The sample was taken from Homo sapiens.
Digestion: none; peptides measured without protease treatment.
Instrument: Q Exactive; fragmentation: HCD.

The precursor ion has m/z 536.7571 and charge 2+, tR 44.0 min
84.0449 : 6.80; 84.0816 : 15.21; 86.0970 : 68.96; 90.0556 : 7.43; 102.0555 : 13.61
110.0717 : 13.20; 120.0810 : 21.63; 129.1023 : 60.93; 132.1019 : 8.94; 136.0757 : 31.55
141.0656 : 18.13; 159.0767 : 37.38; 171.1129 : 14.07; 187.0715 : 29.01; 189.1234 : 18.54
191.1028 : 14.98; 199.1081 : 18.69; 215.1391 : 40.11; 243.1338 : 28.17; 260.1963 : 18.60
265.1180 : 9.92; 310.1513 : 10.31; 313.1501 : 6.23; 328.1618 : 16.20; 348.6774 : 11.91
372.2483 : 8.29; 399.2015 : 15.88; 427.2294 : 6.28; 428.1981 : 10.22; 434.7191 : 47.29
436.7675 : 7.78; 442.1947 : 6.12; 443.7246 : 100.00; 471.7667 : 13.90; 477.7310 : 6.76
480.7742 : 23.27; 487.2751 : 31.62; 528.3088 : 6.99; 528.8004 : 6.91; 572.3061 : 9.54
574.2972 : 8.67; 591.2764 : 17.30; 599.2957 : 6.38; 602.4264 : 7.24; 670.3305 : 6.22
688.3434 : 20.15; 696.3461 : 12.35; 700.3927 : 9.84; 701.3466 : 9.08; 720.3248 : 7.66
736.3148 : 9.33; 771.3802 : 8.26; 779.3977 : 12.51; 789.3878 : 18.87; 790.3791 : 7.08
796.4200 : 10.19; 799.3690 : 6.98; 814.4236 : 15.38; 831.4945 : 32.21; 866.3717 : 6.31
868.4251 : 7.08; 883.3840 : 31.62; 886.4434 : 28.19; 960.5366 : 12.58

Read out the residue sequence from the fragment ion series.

The precursor at m/z 536.7571 with charge 2+ has a neutral mass of 1071.500 Da.

y series (read from the C-terminus; start 19.018, water plus a proton):
y1 90.0556: +71.0378 = A
y2 191.1028: +101.0472 = T
y3 328.1618: +137.0590 = H
y4 427.2294: +99.0676 = V
y5 574.2972: +147.0678 = F
y6 688.3434: +114.0462 = N
y7 789.3878: +101.0444 = T
y8 886.4434: +97.0556 = P
Last y -> MH+ (whole peptide): 186.06 = maybe W, or A + D, or E + G; order not shown

These singly charged ions give only part of the sequence: (186.06 Da)PTNFVHTA.

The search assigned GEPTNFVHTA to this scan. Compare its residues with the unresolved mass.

The gap of 186.06 is GE, calculated 186.064.
Peptide mass: 1071.499 Da (calculated).

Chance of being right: 99%
Ion assignments:
- immonium E-H2O, 84.0449
- y(1), 90.0556
- immonium E, 102.0555
- immonium H, 110.0717
- immonium F, 120.0810
- a(2), 159.0767
- b(2), 187.0715
- y(2), 191.1028
- y(3)-H2O, 310.1513
- internal PTN, 313.1501
- y(3), 328.1618
- y(4), 427.2294
- y(8)-H2O++, 434.7191
- internal EPTN, 442.1947
- y(8)++, 443.7246
- y(5), 574.2972
- y(6)-H2O, 670.3305
- y(6), 688.3434
- internal PTNFVH, 696.3461
- y(7)-H2O, 771.3802
- y(7), 789.3878
- y(8)-H2O, 868.4251
- y(8), 886.4434
Looks chimeric with: LENDKTIKL, 2+, precursor 537.31. Ions: y(1) 132.1019, b(2) 243.1338, y(2) 260.1963, y(5) 602.4264, b(6) 701.3466, y(7) 831.4945, y(8) 960.5366